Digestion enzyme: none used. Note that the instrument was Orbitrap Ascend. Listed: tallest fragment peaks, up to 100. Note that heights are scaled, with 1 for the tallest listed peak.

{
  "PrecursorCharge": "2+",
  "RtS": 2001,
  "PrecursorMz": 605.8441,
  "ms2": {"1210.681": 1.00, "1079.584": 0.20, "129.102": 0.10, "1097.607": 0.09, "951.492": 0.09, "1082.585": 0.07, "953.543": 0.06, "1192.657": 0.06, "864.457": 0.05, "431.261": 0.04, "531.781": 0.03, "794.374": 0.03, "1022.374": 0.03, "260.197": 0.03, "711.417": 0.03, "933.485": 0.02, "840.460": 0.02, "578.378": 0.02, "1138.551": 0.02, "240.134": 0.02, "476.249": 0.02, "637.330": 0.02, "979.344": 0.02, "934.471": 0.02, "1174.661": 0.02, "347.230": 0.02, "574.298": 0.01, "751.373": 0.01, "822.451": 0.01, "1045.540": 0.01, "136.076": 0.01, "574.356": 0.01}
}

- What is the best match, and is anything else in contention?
  * KEIEHNLSKI, probability 0.99

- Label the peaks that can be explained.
  b2-18 at 240.134, y2 at 260.197, y3 at 347.230, b8^2+ at 476.249, b9-17^2+ at 531.781, y5 at 574.356, b5 at 637.330, y6 at 711.417, b6 at 751.373, y7-18 at 822.451, y7 at 840.460, b7 at 864.457, b8-18 at 933.485, b8-17 at 934.471, b8 at 951.492, y8 at 953.543, b9 at 1079.584, y9 at 1082.585, p at 1210.681

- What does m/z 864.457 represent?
  m/z 864.457, ion b7, the first 7 residues (KEIEHNL), charge 1+.

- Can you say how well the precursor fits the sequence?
  Compared with the calculated m/z (605.8431), the error amounts to +1.6 ppm.

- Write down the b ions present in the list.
  b5, b6, b7, b8 and b9.

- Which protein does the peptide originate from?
  DNA repair protein RAD50 (RAD50, Q92878), residues 256 to 265.